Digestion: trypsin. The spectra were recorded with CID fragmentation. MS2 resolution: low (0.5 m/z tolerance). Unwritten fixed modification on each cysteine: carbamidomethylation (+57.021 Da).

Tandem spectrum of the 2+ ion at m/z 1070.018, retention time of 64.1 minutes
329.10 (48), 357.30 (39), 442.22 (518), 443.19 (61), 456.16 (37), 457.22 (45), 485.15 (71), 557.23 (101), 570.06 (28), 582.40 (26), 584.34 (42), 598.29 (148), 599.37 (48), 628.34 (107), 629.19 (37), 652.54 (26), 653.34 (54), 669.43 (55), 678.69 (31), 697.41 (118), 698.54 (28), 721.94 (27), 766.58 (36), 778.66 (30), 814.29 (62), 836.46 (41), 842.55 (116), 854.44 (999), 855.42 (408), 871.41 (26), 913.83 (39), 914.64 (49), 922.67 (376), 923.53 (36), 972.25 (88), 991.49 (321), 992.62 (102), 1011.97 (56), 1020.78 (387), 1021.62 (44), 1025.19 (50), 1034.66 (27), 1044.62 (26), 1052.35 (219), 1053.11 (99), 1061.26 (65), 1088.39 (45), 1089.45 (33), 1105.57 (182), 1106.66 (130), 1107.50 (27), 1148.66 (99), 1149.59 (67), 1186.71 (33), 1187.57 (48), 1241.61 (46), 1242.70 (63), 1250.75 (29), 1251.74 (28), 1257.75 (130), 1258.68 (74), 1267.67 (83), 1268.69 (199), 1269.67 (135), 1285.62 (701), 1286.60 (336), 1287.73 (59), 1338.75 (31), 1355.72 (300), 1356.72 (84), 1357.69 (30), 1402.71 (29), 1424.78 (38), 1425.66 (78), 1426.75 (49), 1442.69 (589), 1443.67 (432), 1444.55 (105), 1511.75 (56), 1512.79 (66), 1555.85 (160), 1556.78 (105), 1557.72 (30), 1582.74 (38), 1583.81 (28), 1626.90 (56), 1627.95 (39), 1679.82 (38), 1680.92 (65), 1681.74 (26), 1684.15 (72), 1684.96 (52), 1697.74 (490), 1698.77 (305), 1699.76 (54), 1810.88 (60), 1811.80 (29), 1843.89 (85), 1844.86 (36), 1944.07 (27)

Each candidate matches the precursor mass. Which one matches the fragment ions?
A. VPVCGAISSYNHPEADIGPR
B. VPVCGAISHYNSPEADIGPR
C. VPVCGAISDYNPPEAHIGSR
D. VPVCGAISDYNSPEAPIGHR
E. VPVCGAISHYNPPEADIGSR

Candidate A: VPVCGAISSYNHPEADIGPR.

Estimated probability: 0.99
Fragment annotation: 329.10 -> y3, 442.22 -> y4, 443.19 -> y4 isotope, 456.16 -> b4, 557.23 -> y5, 584.34 -> b6, 628.34 -> y6, 629.19 -> y6 isotope, 669.43 -> a7, 697.41 -> b7, 698.54 -> b7 isotope, 721.94 -> y13++, 836.46 -> y8-H2O, 842.55 -> y16++, 854.44 -> y8, 855.42 -> y8 isotope, 871.41 -> b9, 922.67 -> y17++, 972.25 -> y18++, 991.49 -> y9, 992.62 -> y9 isotope, 1020.78 -> y19++, 1034.66 -> b10, 1105.57 -> y10, 1106.66 -> y10 isotope, 1148.66 -> b11, 1149.59 -> b11 isotope, 1267.67 -> b12-H2O, 1268.69 -> y11, 1269.67 -> y11 isotope, 1285.62 -> b12, 1286.60 -> b12 isotope, 1355.72 -> y12, 1356.72 -> y12 isotope, 1425.66 -> y13-NH3, 1426.75 -> y13-NH3 isotope, 1442.69 -> y13, 1443.67 -> y13 isotope, 1511.75 -> b14, 1512.79 -> b14 isotope, 1555.85 -> y14, 1556.78 -> y14 isotope, 1582.74 -> b15, 1583.81 -> b15 isotope, 1626.90 -> y15, 1627.95 -> y15 isotope, 1679.82 -> b16-H2O, 1697.74 -> b16, 1698.77 -> b16 isotope, 1810.88 -> b17, 1811.80 -> b17 isotope, 1843.89 -> y17, 1844.86 -> y17 isotope